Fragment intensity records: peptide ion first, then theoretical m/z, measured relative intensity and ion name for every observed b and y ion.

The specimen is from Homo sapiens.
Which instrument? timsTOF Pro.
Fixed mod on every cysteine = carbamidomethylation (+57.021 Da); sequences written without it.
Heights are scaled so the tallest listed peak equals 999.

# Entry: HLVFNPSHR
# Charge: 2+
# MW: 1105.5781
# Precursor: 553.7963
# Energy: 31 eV
#m/z | rel. int. | assignment
969.526 | 316 | y8+
856.442 | 999 | y7+
757.374 | 564 | y6+
611.330 | 219 | b5+
610.306 | 472 | y5+
497.287 | 167 | b4+
496.263 | 364 | y4+
350.219 | 279 | b3+
312.178 | 301 | y2+
251.150 | 858 | b2+

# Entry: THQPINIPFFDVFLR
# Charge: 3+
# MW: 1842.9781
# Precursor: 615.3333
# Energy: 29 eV
#m/z | rel. int. | assignment
1040.556 | 788 | y8+
943.504 | 432 | y7+
804.436 | 298 | b7+
796.435 | 720 | y6+
691.352 | 874 | b6+
649.367 | 403 | y5+
634.345 | 730 | y10++
577.309 | 240 | b5+
534.340 | 893 | y4+
520.782 | 720 | y8++
464.225 | 317 | b4+
435.271 | 692 | y3+
402.722 | 817 | b7++
367.172 | 759 | b3+
346.180 | 999 | b6++
325.187 | 577 | y5++
288.203 | 653 | y2+
239.114 | 423 | b2+

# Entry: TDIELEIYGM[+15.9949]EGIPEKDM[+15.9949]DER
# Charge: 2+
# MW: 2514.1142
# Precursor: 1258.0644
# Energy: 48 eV
#m/z | rel. int. | assignment
1035.441 | 477 | y8+
809.346 | 186 | y6+
701.335 | 398 | b6+
566.224 | 442 | y4+
459.209 | 345 | b4+
304.162 | 999 | y2+

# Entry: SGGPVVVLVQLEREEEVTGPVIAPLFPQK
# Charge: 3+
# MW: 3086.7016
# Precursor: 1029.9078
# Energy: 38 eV
#m/z | rel. int. | assignment
1366.809 | 182 | y13+
1358.750 | 521 | b26++
1345.760 | 191 | y24++
1296.226 | 209 | y23++
1246.692 | 87 | y22++
1190.150 | 278 | y21++
1180.147 | 313 | b23++
1166.693 | 96 | y11+
1144.628 | 365 | b22++
1109.672 | 348 | y10+
1088.086 | 348 | b21++
1038.552 | 634 | b20++
990.026 | 330 | b19++
961.515 | 999 | b18++
955.523 | 591 | y17++
913.551 | 669 | y8+
910.991 | 521 | b17++
877.472 | 495 | y16++
861.457 | 217 | b16++
812.951 | 209 | y15++
808.493 | 209 | b9+
800.466 | 304 | y7+
796.936 | 617 | b15++
729.429 | 487 | y6+
709.424 | 339 | b8+
683.908 | 686 | y13++
632.377 | 504 | y5+
596.340 | 695 | b7+
583.850 | 417 | y11++
555.340 | 521 | y10++
519.293 | 313 | y4+
497.272 | 374 | b6+
398.203 | 547 | b5+
372.224 | 660 | y3+

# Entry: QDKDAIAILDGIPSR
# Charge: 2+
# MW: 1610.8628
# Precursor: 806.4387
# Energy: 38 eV
#m/z | rel. int. | assignment
1368.785 | 266 | y13+
1253.674 | 135 | b12+
1240.690 | 306 | y12+
1140.589 | 251 | b11+
1125.663 | 351 | y11+
1083.568 | 256 | b10+
1054.625 | 552 | y10+
968.541 | 221 | b9+
941.541 | 598 | y9+
870.504 | 341 | y8+
855.457 | 226 | b8+
757.420 | 999 | y7+
742.373 | 221 | b7+
671.336 | 331 | b6+
644.336 | 859 | y6+
558.252 | 487 | b5+
529.309 | 638 | y5+
487.215 | 527 | b4+
472.288 | 115 | y4+
372.188 | 291 | b3+
359.204 | 662 | y3+
244.093 | 356 | b2+